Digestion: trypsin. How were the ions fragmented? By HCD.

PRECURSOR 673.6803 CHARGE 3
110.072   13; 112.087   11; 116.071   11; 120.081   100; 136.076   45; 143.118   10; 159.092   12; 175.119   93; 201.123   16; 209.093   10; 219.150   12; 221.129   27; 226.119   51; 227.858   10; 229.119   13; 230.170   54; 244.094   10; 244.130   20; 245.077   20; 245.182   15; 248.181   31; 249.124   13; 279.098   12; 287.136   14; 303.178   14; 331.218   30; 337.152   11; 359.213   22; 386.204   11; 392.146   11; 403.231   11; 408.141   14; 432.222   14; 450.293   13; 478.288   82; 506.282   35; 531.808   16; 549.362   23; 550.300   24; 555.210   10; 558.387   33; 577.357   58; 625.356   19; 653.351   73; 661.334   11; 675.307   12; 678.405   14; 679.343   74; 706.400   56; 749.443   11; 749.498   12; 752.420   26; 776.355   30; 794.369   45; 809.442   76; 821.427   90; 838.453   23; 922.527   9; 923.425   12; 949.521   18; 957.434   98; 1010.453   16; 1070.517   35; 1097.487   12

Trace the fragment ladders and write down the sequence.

The precursor, m/z 673.6803 with charge state 3+, has neutral mass 2018.019 Da.

y ions, from the C-terminus, starting at water plus a proton (19.018):
y1 175.119: +156.101 = R
y ion 303.178: +128.059 = perhaps Q, or A + G (order unknown)
y ion 432.222: +129.044 = E
y ion 675.307: +243.085 = perhaps D + Q, or E + N, or G + W (order unknown)
y ion 776.355: +101.048 = T
y ion 923.425: +147.070 = F
y ion 1010.453: +87.028 = S
y ion 1097.487: +87.034 = S
Taking the last y ion from MH+ leaves 921.54 = an unread stretch

Stepping through the b ions from the N-terminus, beginning from a proton (1.007):
b1 359.213: +358.206 = E with the terminal +229.16
b2 506.282: +147.069 = F
b3 653.351: +147.069 = F
b4 752.420: +99.069 = V
b5 809.442: +57.022 = G
b6 922.527: +113.085 = L/I

What the steps support is [TMT6plex]-EFFVGLSSFT[gap 243.085]E[gap 128.059]R; they leave the rest open. I and L are not distinguished.

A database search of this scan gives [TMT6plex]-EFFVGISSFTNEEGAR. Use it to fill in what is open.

NE accounts for the 243.085 gap (calc. 243.086).
GA accounts for the 128.059 gap (calc. 128.059).
The whole peptide comes to 2017.995 Da, against 2018.019 measured.

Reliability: highly likely, 90%
What each peak is:
120.081,F immonium
175.119,y(1)
478.288,a(2)
809.442,b(5)
653.351,b(3)
230.170,cleaved tag
506.282,b(2)
776.355,y(7)
331.218,a(1)
752.420,b(4)
359.213,b(1)
625.356,a(3)
1010.453,y(9)
303.178,y(3)
432.222,y(4)
1097.487,y(10)
675.307,y(6)
923.425,y(8)
112.087,R-NH3 immonium
922.527,b(6)